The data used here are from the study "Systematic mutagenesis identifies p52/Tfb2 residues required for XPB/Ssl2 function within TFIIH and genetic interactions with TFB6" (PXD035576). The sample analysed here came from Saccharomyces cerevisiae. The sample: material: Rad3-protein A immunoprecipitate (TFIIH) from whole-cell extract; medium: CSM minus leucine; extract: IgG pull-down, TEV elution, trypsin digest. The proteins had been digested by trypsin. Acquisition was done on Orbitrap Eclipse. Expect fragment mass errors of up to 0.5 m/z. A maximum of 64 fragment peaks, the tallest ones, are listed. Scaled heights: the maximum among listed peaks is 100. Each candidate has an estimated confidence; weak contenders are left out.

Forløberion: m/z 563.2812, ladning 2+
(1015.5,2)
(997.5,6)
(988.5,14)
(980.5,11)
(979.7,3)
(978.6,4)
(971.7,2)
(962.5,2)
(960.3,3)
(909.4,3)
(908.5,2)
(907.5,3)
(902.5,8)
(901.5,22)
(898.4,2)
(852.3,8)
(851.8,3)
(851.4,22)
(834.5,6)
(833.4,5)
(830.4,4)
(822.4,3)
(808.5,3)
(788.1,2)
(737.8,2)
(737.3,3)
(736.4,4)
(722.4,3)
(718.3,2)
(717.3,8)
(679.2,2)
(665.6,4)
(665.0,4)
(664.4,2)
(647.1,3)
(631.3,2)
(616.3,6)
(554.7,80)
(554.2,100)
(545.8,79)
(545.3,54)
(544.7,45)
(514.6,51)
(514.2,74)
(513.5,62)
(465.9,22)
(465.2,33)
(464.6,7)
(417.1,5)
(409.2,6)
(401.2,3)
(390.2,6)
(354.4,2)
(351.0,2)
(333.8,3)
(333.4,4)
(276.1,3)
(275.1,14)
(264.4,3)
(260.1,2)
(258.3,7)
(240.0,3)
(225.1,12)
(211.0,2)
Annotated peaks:
ion	m/z
y2	275.1
y3	390.2
y5	616.3
y6	717.3
y7	830.4
y8	901.5
y9	988.5
b2	225.1
b4	409.2
b7	736.4
b8	851.4
b8-18	833.4
b9-17	962.5
precursor-18^2	554.2
y8 13C	902.5
Proposed sequence: HSALTPEDQK (high, 99%)
Modified residues: none
Molecular formula: C47H76N14O18
Explained intensity: 26%
Bond coverage: 7 of 9
Protein match: Putative ATP-dependent RNA helicase YLR419W (YLR419W, Q06698)
Observed mass: 1124.548 Da
Peptide ends: one end was not made by the enzyme
Order not shown by the fragments: P6-E7, Q9-K10